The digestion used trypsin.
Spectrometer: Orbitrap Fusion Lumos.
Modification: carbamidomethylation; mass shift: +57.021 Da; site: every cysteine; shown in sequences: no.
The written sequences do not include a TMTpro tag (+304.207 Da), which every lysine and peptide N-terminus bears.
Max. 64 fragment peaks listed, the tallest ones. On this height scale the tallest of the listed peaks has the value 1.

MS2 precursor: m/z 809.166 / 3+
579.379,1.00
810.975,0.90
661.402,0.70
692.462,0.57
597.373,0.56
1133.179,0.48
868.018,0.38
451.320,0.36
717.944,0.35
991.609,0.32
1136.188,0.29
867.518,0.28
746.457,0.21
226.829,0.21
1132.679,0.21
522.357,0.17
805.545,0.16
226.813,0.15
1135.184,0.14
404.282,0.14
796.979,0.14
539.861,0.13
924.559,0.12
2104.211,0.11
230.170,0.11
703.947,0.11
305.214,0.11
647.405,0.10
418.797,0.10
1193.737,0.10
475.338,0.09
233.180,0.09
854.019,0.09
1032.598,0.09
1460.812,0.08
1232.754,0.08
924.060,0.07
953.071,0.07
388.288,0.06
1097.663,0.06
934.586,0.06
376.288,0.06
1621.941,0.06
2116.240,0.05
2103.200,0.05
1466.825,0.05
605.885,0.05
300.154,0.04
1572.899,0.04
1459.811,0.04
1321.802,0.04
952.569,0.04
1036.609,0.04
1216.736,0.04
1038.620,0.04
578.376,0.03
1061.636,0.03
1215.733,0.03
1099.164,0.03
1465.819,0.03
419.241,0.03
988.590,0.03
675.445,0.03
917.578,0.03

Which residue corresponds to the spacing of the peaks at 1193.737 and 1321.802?
The gap equals 128.065 and corresponds to glutamine (Q), which has a residue mass of 128.059.

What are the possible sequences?
* VKIEDQIGEILGAK (99%)

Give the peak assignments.
300.154: int. IGE, 305.214: whole tag, 376.288: a1, 404.282: b1, 418.797: b2++, 451.320: y1, 475.338: b3++, 522.357: y2, 539.861: b4++, 579.379: y3, 597.373: b5++, 661.402: b6++, 692.462: y4, 717.944: b7++, 746.457: b8++, 805.545: y5, 810.975: b9++, 867.518: b10++, 868.018: b10++ M+1, 924.060: b11++, 924.559: b11++ M+1, 934.586: y6, 952.569: b12++, 953.071: b12++ M+1, 991.609: y7, 1193.737: b5, 1215.733: y9-NH3, 1216.736: y9-NH3 M+1, 1232.754: y9, 1321.802: b6

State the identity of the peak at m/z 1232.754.
The peak at m/z 1232.754 is y9: the last 9 residues (QIGEILGAK), charge 1+.

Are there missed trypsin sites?
The missed-cleavage count is 1, with no cut after K2.

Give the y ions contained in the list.
y1, y2, y3, y4, y5, y6, y7 and y9.